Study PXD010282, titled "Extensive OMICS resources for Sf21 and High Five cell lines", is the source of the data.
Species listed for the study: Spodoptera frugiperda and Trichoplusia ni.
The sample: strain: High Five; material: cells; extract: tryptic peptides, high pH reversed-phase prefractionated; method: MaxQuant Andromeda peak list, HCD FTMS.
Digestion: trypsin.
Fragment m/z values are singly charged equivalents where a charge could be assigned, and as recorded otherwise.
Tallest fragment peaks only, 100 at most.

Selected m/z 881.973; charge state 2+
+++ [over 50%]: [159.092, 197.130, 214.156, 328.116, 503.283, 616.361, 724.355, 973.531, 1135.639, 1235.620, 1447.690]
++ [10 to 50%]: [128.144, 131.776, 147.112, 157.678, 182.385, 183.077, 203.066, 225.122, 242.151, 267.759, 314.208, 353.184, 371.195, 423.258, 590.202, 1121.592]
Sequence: QLEAWQQLITEYLK
Match confidence: 90%
Monoisotopic mass: 1761.9301 Da
Matched intensity: 36%
Bonds covered: 5 of 13
Explained peaks:
147.112 y1
159.092 immonium W
214.156 a2
225.122 b2-17
242.151 b2
353.184 b3-18
371.195 b3
423.258 y3
1135.639 y9